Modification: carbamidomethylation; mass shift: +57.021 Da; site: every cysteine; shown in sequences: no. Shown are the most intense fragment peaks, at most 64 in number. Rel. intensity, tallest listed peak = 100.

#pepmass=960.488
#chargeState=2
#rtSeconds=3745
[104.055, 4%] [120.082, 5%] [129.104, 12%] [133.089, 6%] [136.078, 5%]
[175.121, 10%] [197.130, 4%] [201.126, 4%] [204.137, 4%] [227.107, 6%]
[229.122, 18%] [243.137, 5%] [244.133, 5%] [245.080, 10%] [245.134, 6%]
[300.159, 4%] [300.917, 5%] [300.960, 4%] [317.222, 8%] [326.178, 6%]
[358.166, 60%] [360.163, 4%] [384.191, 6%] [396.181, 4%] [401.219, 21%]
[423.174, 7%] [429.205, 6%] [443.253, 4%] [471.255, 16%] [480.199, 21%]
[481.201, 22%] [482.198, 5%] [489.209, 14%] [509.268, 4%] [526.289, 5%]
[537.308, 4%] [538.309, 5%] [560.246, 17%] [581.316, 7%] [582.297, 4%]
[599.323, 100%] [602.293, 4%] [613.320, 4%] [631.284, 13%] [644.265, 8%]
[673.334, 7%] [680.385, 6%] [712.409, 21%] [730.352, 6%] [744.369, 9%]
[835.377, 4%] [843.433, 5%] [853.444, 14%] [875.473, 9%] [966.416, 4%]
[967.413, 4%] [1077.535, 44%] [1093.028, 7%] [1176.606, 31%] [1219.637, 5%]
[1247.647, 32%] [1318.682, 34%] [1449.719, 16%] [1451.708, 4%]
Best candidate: IDELMAAVDSYIPTPER
ID confidence: confident
Share of listed intensity explained: 68%
Bonds covered: 12 of 16
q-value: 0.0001
Protein match: Elongation factor Tu (tuf, A0A1D2KGU1)
Residues: 189-205
Residues whose order the peaks leave open: I1-D2, D9-S10, P13-T14, P15-E16
Fragment assignments:
m/z 599.323: y5
m/z 358.166: b3
m/z 1077.535: y9
m/z 1318.682: y12
m/z 1247.647: y11
m/z 1176.606: y10
m/z 712.409: y6
m/z 401.219: y3
m/z 229.122: b2
m/z 1449.719: y13
m/z 471.255: b4
m/z 489.209: DELM internal
m/z 175.121: y1
m/z 245.080: DE internal
m/z 875.473: y7
m/z 744.369: b7
m/z 673.334: b6
m/z 581.316: y5-18
m/z 384.191: y3-17
m/z 245.134: LM internal
m/z 227.107: PE internal
m/z 843.433: b8
m/z 136.078: immonium Y
m/z 243.137: EL internal
m/z 602.293: b5
m/z 201.126: a2
m/z 443.253: a4
m/z 582.297: y5-17
m/z 104.055: immonium M

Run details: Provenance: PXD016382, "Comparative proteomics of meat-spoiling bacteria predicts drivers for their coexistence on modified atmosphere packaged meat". The sample: material: bacterial cells; medium: meat simulation medium; time: exponential growth phase. Peptides were generated by digestion with trypsin. The peptide ions were fragmented by HCD; the mass spectrometer was Q Exactive HF-X.